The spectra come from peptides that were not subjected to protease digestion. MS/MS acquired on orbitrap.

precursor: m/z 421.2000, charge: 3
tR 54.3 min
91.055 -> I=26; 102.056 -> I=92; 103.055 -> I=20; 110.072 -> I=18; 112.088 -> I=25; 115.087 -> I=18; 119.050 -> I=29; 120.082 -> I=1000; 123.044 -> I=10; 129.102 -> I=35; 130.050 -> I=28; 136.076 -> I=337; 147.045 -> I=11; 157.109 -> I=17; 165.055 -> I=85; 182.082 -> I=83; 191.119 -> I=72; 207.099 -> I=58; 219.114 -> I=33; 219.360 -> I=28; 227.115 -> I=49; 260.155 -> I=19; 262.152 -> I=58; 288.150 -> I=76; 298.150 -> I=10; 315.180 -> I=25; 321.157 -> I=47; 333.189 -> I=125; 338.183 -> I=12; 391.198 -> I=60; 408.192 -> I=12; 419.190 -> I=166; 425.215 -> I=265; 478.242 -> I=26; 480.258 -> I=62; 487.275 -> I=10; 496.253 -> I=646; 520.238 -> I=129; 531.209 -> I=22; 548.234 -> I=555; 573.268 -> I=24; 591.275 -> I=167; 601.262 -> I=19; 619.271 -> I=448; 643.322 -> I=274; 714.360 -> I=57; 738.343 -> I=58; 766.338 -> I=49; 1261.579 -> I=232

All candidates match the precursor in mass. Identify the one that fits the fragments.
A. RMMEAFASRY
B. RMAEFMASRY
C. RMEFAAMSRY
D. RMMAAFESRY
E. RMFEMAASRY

It is A, RMMEAFASRY.

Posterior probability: 99%
Fragment matches:
120.08,immonium F
496.25,y4
548.23,b4
619.27,b5
136.08,immonium Y
643.32,y5
425.22,y3
1261.58,p
591.28,a5
419.19,b3
520.24,a4
102.06,immonium E
182.08,y1
288.15,b2
191.12,internal AF-CO
391.20,a3
738.34,a6
714.36,y6
766.34,b6
321.16,y2-NH3
219.11,internal AF
478.24,y4-H2O
315.18,internal ASR
112.09,immonium R-NH3
531.21,b4-NH3
601.26,b5-H2O
260.16,a2
408.19,y3-NH3
338.18,y2